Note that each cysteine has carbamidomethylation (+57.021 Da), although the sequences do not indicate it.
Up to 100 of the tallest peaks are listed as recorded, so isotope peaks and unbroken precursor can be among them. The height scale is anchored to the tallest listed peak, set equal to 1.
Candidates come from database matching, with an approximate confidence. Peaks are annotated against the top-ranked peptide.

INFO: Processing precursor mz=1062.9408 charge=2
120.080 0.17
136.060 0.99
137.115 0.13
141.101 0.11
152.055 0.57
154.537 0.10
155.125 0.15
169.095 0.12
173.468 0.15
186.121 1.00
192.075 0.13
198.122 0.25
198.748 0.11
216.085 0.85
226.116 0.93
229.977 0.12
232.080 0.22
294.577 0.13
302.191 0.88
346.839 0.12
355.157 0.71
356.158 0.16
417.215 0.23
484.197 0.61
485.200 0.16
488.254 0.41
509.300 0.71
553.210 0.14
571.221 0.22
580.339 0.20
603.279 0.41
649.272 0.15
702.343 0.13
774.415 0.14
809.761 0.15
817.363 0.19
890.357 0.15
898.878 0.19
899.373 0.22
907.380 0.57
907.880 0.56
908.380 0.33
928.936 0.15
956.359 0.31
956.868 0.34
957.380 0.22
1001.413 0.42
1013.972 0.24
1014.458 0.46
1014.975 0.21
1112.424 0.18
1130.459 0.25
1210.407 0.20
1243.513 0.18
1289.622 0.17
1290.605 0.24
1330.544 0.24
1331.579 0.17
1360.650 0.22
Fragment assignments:
- 155.125: y1
- 302.191: y2
- 417.215: y3
- 488.254: y4
- 603.279: y5
- 702.343: y6
- 817.363: y7
- 956.359: y16^2
- 137.115: y1-18
- 1001.413: y9-98
- 1130.459: y10-98
- 1210.407: y10-18
- 1243.513: y11-98
- 1330.544: y12-98
- 907.380: y16-98^2
- 186.121: a2
- 355.157: int. PQE
- 484.197: int. PQEE
- 571.221: int. PQEES
- 120.080: imm. F
- 356.158: int. PQE 13C
- 485.200: int. PQEE 13C
- 907.880: y16-98^2 13C
- 908.380: y16-98^2 13C2
- 956.868: y16^2 13C
- 957.380: y16^2 13C2
Top hit: NVPQEESLEDS(+79.97)DVDADFK(+8.01) (prob. 0.99)
Modified residues: phosphorylation on S11 and a heavy SILAC label on K18
Elemental formula: C79[13C]6H130N19[15N]2O40P
Precursor mass error: +0.3 ppm
Matched intensity: 50%
Bond coverage: 8 of 17
Protein match: Importin subunit alpha-4 (KPNA3, O00505)
Residues: 50-67
Protein's organism: Homo sapiens
Measured neutral mass: 2123.867 Da

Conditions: The origin of the sample is Homo sapiens. MS used: Orbitrap Fusion.